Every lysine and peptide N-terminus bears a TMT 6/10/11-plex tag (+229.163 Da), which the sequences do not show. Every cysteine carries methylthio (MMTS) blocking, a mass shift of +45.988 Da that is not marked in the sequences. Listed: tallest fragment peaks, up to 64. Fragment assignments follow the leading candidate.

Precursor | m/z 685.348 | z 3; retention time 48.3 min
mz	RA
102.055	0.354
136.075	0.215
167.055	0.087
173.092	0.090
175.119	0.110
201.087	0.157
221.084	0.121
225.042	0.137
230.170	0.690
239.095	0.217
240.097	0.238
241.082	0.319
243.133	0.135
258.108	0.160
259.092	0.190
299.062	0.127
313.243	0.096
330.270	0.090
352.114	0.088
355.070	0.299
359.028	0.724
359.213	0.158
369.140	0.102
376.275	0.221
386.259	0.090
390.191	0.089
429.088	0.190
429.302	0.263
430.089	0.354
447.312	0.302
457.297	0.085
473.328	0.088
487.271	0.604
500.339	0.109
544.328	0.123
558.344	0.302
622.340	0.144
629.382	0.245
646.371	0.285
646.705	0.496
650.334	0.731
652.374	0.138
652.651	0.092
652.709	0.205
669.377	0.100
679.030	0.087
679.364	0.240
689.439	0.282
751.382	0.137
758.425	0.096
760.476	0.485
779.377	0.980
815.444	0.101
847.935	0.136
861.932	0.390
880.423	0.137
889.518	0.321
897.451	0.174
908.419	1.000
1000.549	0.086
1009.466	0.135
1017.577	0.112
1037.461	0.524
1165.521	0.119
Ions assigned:
689.44	y4
760.48	y5 +A
889.52	y6 +E
1017.58	y7 +Q
359.21	b1 +E
487.27	b2 +Q
650.33	b3 +Y
779.38	b4 +E
908.42	b5 +E
1037.46	b6 +E
1165.52	b7 +Q
861.93	b10(2+) +EAK
897.45	b11(2+) +A
243.13	y2-H2O
1000.55	y7-NH3
622.34	a3
751.38	a4
880.42	a5
1009.47	a6
173.09	int EA-CO
201.09	int EA
240.10	int EQ-H2O
241.08	int EE-H2O
258.11	int EQ
259.09	int EE
429.30	int AK
500.34	int AKA
558.34	int EAK
629.38	int EAKA
102.06	Imm-E
136.08	Imm-Y
230.17	intact tag
Proposed peptide: EQYEEEQEAKAEL [99%]
Mods: only the fixed ones
Share of listed intensity explained: 64%
Specificity: one end was not made by the enzyme
Residues whose order the peaks leave open: E12-L13

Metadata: Species sampled: Mus musculus. Proteins were proteolysed with trypsin. The mass spectrometer used for acquisition was Orbitrap Fusion Lumos.